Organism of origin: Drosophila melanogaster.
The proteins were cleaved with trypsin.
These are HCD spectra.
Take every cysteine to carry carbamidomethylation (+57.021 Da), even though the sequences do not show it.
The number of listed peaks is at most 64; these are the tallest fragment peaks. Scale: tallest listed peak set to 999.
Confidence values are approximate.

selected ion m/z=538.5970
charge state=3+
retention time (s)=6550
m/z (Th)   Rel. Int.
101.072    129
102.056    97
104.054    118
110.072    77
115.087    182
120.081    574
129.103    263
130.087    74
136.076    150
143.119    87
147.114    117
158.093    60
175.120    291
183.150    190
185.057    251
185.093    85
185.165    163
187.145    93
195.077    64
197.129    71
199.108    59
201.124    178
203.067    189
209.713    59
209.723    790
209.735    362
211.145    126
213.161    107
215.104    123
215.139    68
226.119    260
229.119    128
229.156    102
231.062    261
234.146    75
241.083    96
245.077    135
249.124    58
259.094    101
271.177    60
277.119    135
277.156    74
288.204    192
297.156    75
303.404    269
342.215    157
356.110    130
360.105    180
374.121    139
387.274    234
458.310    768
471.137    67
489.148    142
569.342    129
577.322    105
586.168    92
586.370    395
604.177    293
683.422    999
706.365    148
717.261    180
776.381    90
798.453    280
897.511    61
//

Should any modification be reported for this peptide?
No.

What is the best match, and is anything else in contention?
DDEEDLVDPQAVLR, probability 0.99

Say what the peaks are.
101.072 -> immonium Q | 102.056 -> immonium E | 158.093 -> y1-NH3 | 175.120 -> y1 | 185.165 -> internal-LV-CO | 201.124 -> internal-DL-CO | 203.067 -> a2 | 213.161 -> internal-LV | 215.104 -> internal-VD | 226.119 -> internal-PQ | 229.119 -> internal-DL | 231.062 -> b2 | 241.083 -> internal-EE-H2O | 245.077 -> internal-DE | 259.094 -> internal-EE | 271.177 -> y2-NH3 | 288.204 -> y2 | 297.156 -> internal-PQA | 342.215 -> y6++ | 356.110 -> internal-DEE-H2O | 360.105 -> b3 | 374.121 -> internal-DEE | 387.274 -> y3 | 458.310 -> y4 | 471.137 -> b4-H2O | 489.148 -> b4 | 569.342 -> y5-NH3 | 586.168 -> b5-H2O | 586.370 -> y5 | 604.177 -> b5 | 683.422 -> y6 | 717.261 -> b6 | 798.453 -> y7 | 897.511 -> y8